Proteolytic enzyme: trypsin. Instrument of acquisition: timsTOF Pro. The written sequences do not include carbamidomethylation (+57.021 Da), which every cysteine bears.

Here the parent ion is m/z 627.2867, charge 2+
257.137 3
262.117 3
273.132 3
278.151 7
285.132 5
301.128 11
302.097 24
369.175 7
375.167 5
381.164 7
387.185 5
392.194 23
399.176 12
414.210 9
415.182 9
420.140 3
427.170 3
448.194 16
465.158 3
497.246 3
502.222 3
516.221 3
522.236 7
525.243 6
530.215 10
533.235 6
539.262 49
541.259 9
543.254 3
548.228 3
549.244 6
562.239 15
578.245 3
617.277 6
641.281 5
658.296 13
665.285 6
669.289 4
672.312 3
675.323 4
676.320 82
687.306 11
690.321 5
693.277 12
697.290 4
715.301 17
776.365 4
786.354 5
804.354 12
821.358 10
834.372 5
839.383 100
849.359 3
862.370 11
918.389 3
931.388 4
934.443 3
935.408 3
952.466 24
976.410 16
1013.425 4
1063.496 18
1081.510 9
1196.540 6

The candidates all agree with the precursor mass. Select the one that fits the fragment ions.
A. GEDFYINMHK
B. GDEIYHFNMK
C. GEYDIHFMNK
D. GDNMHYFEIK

Choice B (GDEIYHFNMK).

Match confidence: very high, 99%
Annotated peaks: 257.137: int. HF-CO, 262.117: int. FN, 273.132: int. YH-CO, 278.151: y2, 285.132: int. HF, 301.128: int. YH, 302.097: b3, 375.167: y3-NH3, 387.185: a4, 392.194: y3, 399.176: int. HFN, 414.210: int. IYH, 415.182: b4, 448.194: int. YHF, 522.236: y4-NH3, 530.215: int. HFNM, 539.262: y4, 541.259: y8^2, 543.254: int. EIYH, 562.239: int. YHFN, 578.245: b5, 676.320: y5, 687.306: a6, 697.290: b6-H2O, 715.301: b6, 834.372: a7, 839.383: y6, 862.370: b7, 952.466: y7, 976.410: b8, 1063.496: y8-H2O, 1081.510: y8, 1196.540: y9